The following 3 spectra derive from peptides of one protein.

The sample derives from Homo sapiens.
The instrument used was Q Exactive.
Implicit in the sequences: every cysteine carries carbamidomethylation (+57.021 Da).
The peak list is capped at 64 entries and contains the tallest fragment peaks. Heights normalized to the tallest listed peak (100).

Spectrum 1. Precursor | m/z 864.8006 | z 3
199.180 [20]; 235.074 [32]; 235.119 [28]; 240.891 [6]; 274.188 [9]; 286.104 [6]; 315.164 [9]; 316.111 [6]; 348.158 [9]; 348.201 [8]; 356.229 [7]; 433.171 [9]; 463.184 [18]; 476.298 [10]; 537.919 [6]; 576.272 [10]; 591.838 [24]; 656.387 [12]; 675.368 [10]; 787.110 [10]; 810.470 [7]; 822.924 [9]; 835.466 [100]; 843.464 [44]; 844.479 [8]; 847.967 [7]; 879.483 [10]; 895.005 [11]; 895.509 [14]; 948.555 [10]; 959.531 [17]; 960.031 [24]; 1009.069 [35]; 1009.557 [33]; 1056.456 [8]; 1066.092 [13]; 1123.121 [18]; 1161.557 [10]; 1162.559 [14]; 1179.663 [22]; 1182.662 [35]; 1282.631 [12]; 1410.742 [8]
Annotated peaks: {"835.466": "y7", "948.555": "y8", "1182.662": "y10", "591.838": "y10^2", "895.005": "y15^2", "959.531": "y16^2", "1009.069": "y17^2", "1123.121": "y19^2", "1179.663": "y20^2", "235.074": "b2", "348.158": "b3", "463.184": "b4", "576.272": "b5", "1056.456": "b9", "1282.631": "b11", "1410.742": "b12", "822.924": "b14^2", "879.483": "b15^2", "843.464": "p-CH4SO^3", "235.119": "PH internal", "348.201": "PHL internal", "476.298": "LKPH internal", "895.509": "y15^2 iso1", "960.031": "y16^2 iso1", "1009.557": "y17^2 iso1"}
Suggested sequence: SM[Oxidation]LDIVEHDLLKPHLPSVTYLR
Match confidence: high, 99%
Other contenders: -

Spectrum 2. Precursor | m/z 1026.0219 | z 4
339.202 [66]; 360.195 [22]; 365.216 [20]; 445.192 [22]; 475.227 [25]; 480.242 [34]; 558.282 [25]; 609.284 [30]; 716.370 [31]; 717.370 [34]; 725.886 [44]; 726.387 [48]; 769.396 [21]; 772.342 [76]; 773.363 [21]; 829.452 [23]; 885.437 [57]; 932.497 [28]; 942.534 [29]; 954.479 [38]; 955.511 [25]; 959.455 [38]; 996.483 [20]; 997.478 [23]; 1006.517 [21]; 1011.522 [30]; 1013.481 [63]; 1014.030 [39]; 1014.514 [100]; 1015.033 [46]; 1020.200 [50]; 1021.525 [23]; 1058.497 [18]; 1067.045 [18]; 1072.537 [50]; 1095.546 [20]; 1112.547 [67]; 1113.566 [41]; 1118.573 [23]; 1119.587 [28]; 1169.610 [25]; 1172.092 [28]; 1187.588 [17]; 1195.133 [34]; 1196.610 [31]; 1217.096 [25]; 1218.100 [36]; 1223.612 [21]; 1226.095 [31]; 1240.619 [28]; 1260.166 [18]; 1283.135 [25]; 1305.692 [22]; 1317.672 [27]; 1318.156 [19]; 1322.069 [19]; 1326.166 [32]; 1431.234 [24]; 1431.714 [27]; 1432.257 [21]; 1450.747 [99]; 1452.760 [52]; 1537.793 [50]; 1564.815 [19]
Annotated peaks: {"365.216": "y3", "480.242": "y4", "609.284": "y5", "772.342": "y6", "885.437": "y7", "1013.481": "y8", "1112.547": "y9", "1240.619": "y10", "1450.747": "y12", "725.886": "y12^2", "1537.793": "y13", "769.396": "y13^2", "716.370": "b6", "959.455": "b8", "1072.537": "b9", "1169.610": "b10", "932.497": "b16^2", "1014.030": "b17^2", "1095.546": "b18^2", "1226.095": "b20^2", "1326.166": "b22^2", "1431.234": "b24^2", "954.479": "b24^3", "996.483": "y8-NH3", "1223.612": "y10-NH3", "717.370": "y12-NH3^2", "1217.096": "b20-H2O^2", "1317.672": "b22-NH3^2", "1021.525": "p-H2O^4", "339.202": "PLQ internal", "726.387": "y12^2 iso1", "997.478": "y8-NH3 iso1", "1113.566": "y9 iso1", "1318.156": "b22-NH3^2 iso1", "1431.714": "b24^2 iso1"}
Suggested sequence: MKEDVLQDLPPKIIQDYYCTLSPLQVQLYEDFAK
Match confidence: high, 99%
Other contenders: -

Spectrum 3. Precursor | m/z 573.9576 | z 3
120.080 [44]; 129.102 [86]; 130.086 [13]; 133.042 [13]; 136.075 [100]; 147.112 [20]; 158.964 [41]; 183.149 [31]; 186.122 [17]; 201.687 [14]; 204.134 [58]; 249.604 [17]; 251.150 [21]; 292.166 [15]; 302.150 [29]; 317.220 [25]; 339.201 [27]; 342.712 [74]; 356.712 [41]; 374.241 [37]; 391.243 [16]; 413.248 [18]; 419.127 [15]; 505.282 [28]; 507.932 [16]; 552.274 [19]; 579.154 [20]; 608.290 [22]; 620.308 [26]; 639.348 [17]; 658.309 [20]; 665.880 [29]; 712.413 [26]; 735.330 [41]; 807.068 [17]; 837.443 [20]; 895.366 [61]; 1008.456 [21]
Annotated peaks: {"147.112": "y1", "204.134": "y2", "317.220": "y3", "374.241": "y4", "505.282": "y5", "620.308": "y6", "735.330": "y7", "895.366": "y8", "1008.456": "y9", "658.309": "y12^2", "292.166": "b2", "712.413": "b6", "356.712": "b6^2", "413.248": "b7^2", "608.290": "b10^2", "129.102": "y1-H2O", "130.086": "y1-NH3", "186.122": "y2-H2O", "302.150": "y6-NH3^2", "552.274": "y10-H2O^2", "251.150": "LH internal", "419.127": "DDMG internal", "133.042": "imm(C(cam))", "136.075": "imm(Y)"}
Suggested sequence: YKLHGILCDDMGLGK
Match confidence: high, 99%
Other contenders: -

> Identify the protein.
TATA-binding protein-associated factor 172 (BTAF1, O14981).